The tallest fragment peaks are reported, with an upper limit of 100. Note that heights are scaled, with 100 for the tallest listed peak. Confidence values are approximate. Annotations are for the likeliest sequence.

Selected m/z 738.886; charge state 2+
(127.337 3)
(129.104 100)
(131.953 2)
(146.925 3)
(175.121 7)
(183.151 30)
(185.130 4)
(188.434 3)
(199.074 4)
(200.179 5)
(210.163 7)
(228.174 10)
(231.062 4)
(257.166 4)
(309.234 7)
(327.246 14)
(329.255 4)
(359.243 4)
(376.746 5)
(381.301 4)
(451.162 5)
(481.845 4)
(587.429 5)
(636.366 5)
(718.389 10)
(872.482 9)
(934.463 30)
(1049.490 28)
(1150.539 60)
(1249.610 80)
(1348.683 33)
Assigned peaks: 175.12 y1+, 359.24 y3+, 718.39 y6+, 934.46 y8+, 1049.49 y9+, 1150.54 y10+, 1249.61 y11+, 1348.68 y12+, 228.17 b2+, 327.25 b3+, 210.16 b2-H2O+, 309.23 b3-H2O+, 200.18 a2+, 185.13 int LA
Assignment: KVVTDTDETELAR - 99%
Modifications: none
Molecular formula: C61H105N17O25
Order not fixed by the main ion series: T6-D7, E8-E10, L11-A12

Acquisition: Organism(s): Homo sapiens. The spectra were recorded with HCD fragmentation.